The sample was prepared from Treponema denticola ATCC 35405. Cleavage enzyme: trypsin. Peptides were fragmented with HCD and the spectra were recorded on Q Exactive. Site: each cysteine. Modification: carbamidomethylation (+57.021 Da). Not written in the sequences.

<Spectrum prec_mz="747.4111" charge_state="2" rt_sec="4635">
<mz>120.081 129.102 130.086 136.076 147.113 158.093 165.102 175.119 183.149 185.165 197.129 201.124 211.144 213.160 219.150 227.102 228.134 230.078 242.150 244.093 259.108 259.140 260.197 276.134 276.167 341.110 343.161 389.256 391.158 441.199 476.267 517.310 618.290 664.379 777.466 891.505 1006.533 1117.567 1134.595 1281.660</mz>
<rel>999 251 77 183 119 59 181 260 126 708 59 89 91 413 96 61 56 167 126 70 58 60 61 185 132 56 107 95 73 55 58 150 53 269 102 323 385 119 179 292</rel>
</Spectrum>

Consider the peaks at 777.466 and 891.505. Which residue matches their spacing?
The distance between the peaks is 114.039, which fits the residue mass of asparagine (N), 114.043.

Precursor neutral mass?
Applying (m/z − 1.00728) × 2 yields 1492.808 Da.

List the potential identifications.
IVFQDNLFQITR - 99%

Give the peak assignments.
120.081: Imm-F | 158.093: y1-NH3+ | 175.119: y1+ | 185.165: a2+ | 213.160: b2+ | 228.134: internal-NL | 230.078: internal-DN | 242.150: internal-QI | 244.093: internal-QD | 259.140: y2-NH3+ | 276.134: internal-FQ | 276.167: y2+ | 343.161: internal-DNL | 517.310: y4+ | 664.379: y5+ | 777.466: y6+ | 891.505: y7+ | 1006.533: y8+ | 1117.567: y9-NH3+ | 1134.595: y9+ | 1281.660: y10+

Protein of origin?
Uncharacterized protein (TDE_1880, Q73LI3), residues 5 to 16.

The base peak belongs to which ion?
You are looking at Imm-F at m/z 120.081, which corresponds to the immonium ion of phenylalanine.